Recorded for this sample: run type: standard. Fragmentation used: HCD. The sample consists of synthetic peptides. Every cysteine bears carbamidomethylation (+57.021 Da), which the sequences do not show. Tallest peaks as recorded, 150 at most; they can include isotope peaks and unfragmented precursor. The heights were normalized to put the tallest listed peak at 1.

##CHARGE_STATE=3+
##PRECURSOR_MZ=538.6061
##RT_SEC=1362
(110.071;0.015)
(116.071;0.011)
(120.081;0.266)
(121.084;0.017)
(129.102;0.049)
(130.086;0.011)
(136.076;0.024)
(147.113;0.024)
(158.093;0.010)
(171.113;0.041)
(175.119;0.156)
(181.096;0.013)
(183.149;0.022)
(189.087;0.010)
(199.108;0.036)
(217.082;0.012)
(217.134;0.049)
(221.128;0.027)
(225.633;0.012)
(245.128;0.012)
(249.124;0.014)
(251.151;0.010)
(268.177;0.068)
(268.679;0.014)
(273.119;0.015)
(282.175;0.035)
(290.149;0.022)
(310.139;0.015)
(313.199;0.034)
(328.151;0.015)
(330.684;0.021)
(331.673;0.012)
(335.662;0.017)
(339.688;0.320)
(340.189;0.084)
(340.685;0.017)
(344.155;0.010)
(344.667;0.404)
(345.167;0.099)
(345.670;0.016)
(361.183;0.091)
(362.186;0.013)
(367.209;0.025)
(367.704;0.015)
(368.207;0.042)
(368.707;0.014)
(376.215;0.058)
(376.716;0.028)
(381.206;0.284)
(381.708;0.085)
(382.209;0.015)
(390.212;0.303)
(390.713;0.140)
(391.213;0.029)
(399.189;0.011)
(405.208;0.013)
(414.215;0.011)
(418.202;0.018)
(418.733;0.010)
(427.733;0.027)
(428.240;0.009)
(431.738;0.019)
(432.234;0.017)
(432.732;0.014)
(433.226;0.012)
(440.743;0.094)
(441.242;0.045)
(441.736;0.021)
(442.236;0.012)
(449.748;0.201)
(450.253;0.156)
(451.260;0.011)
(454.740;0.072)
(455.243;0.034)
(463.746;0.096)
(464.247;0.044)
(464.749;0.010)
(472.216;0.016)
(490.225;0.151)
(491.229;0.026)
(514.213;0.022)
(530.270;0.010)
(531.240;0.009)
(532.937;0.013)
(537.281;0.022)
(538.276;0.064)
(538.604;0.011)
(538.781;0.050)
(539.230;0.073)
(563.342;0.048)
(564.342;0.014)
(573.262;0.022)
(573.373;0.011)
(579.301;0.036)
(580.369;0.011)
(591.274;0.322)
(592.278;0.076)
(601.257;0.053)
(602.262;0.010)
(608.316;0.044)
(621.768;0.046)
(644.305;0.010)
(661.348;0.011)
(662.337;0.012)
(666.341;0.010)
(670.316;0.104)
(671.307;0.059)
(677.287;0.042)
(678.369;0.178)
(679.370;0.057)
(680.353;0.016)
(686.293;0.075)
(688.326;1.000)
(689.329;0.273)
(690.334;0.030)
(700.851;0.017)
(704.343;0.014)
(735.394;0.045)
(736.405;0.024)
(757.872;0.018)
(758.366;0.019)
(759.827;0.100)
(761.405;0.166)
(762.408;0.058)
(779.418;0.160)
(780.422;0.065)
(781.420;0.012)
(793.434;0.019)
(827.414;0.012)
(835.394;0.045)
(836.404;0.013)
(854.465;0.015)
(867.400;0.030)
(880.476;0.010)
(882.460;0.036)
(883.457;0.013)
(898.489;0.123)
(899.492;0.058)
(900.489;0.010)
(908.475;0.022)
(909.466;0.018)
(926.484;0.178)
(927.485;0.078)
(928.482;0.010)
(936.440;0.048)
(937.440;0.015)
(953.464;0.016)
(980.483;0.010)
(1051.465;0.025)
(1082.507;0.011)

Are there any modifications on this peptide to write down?
The answer is no.

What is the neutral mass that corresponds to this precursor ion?
1612.796 Da [(m/z − 1.00728) × 3].

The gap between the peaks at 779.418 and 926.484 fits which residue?
A difference of 147.066 is observed; it matches phenylalanine (F), residue mass 147.068.

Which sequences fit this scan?
VGRHLDTFPTEADR
Confidence: almost certain, 99%
Other possibilities: n/a

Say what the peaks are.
[(110.071, "imm. H"), (120.081, "imm. F"), (121.084, "imm. F iso1"), (129.102, "a(2)"), (158.093, "y(1)-NH3"), (171.113, "internal PT-CO"), (175.119, "y(1)"), (181.096, "y(3)^2+"), (189.087, "internal DT-CO"), (199.108, "internal PT"), (217.082, "internal DT"), (217.134, "internal FP-CO"), (221.128, "internal TF-CO"), (225.633, "b(4)^2+"), (245.128, "internal FP"), (249.124, "internal TF"), (251.151, "internal HL"), (273.119, "y(2)-NH3"), (282.175, "b(5)^2+"), (290.149, "y(2)"), (310.139, "internal PTE-H2O"), (313.199, "b(3)"), (328.151, "internal PTE"), (330.684, "b(6)-H2O^2+"), (335.662, "y(6)-H2O^2+"), (339.688, "b(6)^2+"), (340.189, "b(6)^2+ iso1"), (344.155, "y(3)-NH3"), (344.667, "y(6)^2+"), (345.167, "y(6)^2+ iso1"), (345.670, "y(6)^2+ iso2"), (361.183, "y(3)"), (362.186, "y(3) iso1"), (381.206, "b(7)-H2O^2+"), (381.708, "b(7)-H2O^2+ iso1"), (382.209, "b(7)-H2O^2+ iso2"), (390.212, "b(7)^2+"), (390.713, "b(7)^2+ iso1"), (391.213, "b(7)^2+ iso2"), (399.189, "internal PTEA"), (418.202, "y(7)^2+"), (433.226, "b(4)-NH3"), (454.740, "b(8)-H2O^2+"), (455.243, "b(8)-H2O^2+ iso1"), (463.746, "b(8)^2+"), (464.247, "b(8)^2+ iso1"), (464.749, "b(8)^2+ iso2"), (472.216, "y(4)-H2O"), (490.225, "y(4)"), (491.229, "y(4) iso1"), (514.213, "internal PTEAD"), (538.604, "precursor^3+"), (563.342, "b(5)"), (564.342, "b(5) iso1"), (573.262, "y(5)-H2O"), (591.274, "y(5)"), (592.278, "y(5) iso1"), (661.348, "b(6)-NH3"), (670.316, "y(6)-H2O"), (678.369, "b(6)"), (679.370, "b(6) iso1"), (688.326, "y(6)"), (689.329, "y(6) iso1"), (690.334, "y(6) iso2"), (757.872, "y(13)^2+"), (761.405, "b(7)-H2O"), (762.408, "b(7)-H2O iso1"), (779.418, "b(7)"), (780.422, "b(7) iso1"), (781.420, "b(7) iso2"), (835.394, "y(7)"), (836.404, "y(7) iso1"), (898.489, "a(8)"), (899.492, "a(8) iso1"), (900.489, "a(8) iso2"), (908.475, "b(8)-H2O"), (909.466, "b(8)-NH3"), (926.484, "b(8)"), (927.485, "b(8) iso1"), (928.482, "b(8) iso2"), (936.440, "y(8)"), (937.440, "y(8) iso1"), (1051.465, "y(9)")]

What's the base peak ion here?
The peak at m/z 688.326 is the ion y(6), which here means the last 6 residues (PTEADR), charge 1+.